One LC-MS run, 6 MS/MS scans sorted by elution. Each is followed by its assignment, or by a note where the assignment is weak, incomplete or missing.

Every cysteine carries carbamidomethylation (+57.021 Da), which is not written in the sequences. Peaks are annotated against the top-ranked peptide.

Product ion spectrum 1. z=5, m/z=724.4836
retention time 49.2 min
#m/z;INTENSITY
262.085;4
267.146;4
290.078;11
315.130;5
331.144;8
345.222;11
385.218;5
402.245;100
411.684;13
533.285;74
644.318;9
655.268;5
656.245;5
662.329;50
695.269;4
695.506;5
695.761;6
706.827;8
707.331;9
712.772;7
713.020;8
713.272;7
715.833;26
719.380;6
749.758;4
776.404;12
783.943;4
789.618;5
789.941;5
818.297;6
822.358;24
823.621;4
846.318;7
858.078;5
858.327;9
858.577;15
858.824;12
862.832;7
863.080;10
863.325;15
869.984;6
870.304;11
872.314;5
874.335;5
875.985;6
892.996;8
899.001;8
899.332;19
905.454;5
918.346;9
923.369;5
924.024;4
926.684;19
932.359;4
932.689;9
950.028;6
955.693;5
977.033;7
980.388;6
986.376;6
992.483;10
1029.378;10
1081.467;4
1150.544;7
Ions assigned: 262.085 -> TC internal; 267.146 -> y5^2; 290.078 -> CE internal; 331.144 -> b3; 345.222 -> y3; 385.218 -> y4-NH3; 402.245 -> y4; 411.684 -> y7^2; 533.285 -> y5; 644.318 -> y6-H2O; 662.329 -> y6; 822.358 -> y7; 846.318 -> b20^3; 863.325 -> b14^2; 872.314 -> b7; 899.001 -> b22^3; 899.332 -> b22^3 isotope; 932.689 -> b23^3; 1081.467 -> y10
Assignment: AVCCEDHIHCCPEGFHCHTETGTCEMGGLR via the M+1 peak
How sure: probable
Mods: only the fixed ones
Share of listed intensity explained: 53%
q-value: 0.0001
Taxon: Cricetulus griseus

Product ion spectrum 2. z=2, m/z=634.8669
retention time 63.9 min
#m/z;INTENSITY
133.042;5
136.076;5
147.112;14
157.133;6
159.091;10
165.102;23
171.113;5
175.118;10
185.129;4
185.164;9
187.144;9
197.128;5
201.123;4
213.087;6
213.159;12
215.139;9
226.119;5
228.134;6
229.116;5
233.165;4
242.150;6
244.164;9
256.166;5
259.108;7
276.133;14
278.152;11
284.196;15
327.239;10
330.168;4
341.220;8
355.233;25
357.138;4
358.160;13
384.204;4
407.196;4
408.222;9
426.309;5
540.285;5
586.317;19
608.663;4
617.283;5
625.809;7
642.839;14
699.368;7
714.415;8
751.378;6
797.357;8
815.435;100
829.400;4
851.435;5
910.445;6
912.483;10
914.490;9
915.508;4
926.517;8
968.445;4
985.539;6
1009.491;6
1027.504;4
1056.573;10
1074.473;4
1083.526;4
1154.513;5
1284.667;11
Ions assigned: 175.118 -> y1; 185.164 -> a2; 213.159 -> b2; 242.150 -> AAV internal; 256.166 -> LAA internal; 284.196 -> b3; 327.239 -> a4; 355.233 -> b4; 408.222 -> y8^2; 815.435 -> y8; 985.539 -> y10; 1056.573 -> y11
Assignment: VLAAVPSAGSLQR
How sure: likely

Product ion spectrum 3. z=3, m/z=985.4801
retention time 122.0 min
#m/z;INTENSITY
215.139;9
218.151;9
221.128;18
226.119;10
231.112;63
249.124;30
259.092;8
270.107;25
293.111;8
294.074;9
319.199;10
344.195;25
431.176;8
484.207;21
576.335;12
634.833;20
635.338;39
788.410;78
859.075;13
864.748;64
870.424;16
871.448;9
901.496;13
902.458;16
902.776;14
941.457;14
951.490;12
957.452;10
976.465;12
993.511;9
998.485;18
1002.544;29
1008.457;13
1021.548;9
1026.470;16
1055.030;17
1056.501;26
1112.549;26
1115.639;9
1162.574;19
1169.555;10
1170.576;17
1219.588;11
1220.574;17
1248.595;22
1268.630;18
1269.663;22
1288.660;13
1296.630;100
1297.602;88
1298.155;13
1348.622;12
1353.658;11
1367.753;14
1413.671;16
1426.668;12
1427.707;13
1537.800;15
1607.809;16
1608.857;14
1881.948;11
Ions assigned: 218.151 -> y2; 221.128 -> a2; 231.112 -> b2-H2O; 249.124 -> b2; 270.107 -> PGD internal; 319.199 -> y3; 344.195 -> b3-H2O; 484.207 -> PGDVD internal; 576.335 -> y5; 788.410 -> y7; 864.748 -> y23^3; 901.496 -> y8; 998.485 -> y17^2; 1002.544 -> y9; 1055.030 -> y18^2; 1112.549 -> y19^2; 1115.639 -> y10; 1219.588 -> y21^2; 1296.630 -> y23^2; 1607.809 -> y14
Assignment: FTLPGDVDIDCIAYEELTLPDKETAK via the M+1 peak
How sure: confident
Mods: only the fixed ones
Share of listed intensity explained: 48%
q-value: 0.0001
Taxon: Cricetulus griseus

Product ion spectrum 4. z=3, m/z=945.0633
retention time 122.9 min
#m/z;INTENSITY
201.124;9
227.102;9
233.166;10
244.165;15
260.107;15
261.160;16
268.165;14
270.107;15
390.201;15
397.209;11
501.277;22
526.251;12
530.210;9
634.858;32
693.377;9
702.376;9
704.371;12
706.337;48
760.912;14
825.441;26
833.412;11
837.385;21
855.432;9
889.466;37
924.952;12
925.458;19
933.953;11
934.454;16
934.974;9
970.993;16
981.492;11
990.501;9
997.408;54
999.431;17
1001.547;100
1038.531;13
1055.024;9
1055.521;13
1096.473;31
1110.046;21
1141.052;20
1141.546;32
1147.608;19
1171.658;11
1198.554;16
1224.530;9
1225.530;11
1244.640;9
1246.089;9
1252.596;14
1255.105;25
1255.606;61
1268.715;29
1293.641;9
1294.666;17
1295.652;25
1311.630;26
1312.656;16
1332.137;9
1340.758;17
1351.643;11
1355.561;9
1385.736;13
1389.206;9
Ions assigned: 526.251 -> b5; 706.337 -> y6; 837.385 -> y7; 997.408 -> y8; 999.431 -> b10-H2O; 1096.473 -> y9; 1224.530 -> y10; 1225.530 -> y10 isotope; 1355.561 -> y11
Assignment: ADEPIADYAAMDDVMQVCMPEEGFK via the M+1 peak
How sure: probable
Mods: only the fixed ones
Share of listed intensity explained: 18%
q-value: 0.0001

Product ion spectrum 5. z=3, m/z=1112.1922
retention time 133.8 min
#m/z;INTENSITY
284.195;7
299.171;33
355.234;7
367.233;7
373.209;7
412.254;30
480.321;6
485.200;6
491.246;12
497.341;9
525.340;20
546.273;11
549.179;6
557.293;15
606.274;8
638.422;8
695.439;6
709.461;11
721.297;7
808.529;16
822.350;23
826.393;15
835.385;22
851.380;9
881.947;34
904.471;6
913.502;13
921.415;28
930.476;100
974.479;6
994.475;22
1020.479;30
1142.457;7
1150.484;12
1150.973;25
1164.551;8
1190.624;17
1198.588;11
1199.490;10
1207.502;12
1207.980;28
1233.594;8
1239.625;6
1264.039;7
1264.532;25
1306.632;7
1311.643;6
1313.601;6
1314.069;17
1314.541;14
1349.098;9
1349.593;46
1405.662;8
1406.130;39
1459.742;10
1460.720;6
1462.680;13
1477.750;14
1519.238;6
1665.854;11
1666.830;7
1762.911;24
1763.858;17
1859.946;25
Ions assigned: 284.195 -> LAV internal; 299.171 -> b3; 355.234 -> LQL internal; 412.254 -> b4; 491.246 -> y4; 497.341 -> a5; 525.340 -> b5; 606.274 -> y5; 638.422 -> b6; 709.461 -> b7; 721.297 -> y6; 808.529 -> b8; 822.350 -> y7; 921.415 -> y8; 1020.479 -> y9; 1150.484 -> y20^2; 1207.502 -> y21^2; 1233.594 -> y11; 1264.039 -> y22^2; 1349.098 -> y24^2
Assignment: GLQLILAVLNPETNEDEDDNVVVTDDTNEK with a sodium ion in place of a proton (+21.982 Da); the site is not settled
How sure: probable

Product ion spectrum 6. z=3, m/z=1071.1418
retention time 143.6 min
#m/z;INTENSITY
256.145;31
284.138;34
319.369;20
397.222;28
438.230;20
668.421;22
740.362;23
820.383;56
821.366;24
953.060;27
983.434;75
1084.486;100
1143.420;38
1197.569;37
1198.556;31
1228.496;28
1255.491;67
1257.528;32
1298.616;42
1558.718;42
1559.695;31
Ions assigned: 256.145 -> PW-CO internal; 284.138 -> PW internal; 397.222 -> LPW internal; 820.383 -> y7; 983.434 -> y8; 1084.486 -> y9; 1197.569 -> y10; 1255.491 -> b11; 1298.616 -> y11
Assignment: GM(+15.99)GESCFEDLLPWLMETLTYEQSSVDR via the M+2 peak
How sure: probable
Mods: oxidation on M2
Share of listed intensity explained: 58%
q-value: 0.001

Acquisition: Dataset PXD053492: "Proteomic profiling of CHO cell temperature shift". organism=Cricetulus griseus. Conditions of this sample: strain: CHO-K1 (monoclonal antibody producing); material: cells; medium: SFM-II; treatment: 37 °C (no shift). The proteins underwent trypsin digestion. The spectra come from Orbitrap Eclipse, and fragmentation was by HCD.